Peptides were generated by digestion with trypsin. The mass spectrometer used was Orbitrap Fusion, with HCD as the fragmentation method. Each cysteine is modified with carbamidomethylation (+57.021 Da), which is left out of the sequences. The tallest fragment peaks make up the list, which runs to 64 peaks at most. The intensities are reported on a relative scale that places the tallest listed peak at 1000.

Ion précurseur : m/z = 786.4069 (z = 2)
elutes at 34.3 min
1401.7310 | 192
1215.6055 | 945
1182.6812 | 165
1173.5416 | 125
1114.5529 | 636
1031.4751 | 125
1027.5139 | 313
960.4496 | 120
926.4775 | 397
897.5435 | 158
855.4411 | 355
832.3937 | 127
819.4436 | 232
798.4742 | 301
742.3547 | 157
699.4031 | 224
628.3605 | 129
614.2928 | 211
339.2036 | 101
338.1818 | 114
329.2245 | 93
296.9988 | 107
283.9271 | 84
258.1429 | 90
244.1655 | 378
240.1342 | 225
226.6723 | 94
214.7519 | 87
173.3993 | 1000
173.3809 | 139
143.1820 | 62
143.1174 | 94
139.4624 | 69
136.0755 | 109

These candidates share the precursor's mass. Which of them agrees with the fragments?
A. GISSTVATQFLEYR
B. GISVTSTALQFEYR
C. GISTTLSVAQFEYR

B, that is, GISVTSTALQFEYR. Ion matches (b and y): 4 for A, 9 for B and 4 for C.

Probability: 99%
Annotation: imm. Y at 136.0755, a2 at 143.1174, b3-H2O at 240.1342, b3 at 258.1429, y2 at 338.1818, b4-H2O at 339.2036, y4 at 614.2928, y5 at 742.3547, y6 at 855.4411, y7 at 926.4775, y8 at 1027.5139, y9 at 1114.5529, y10 at 1215.6055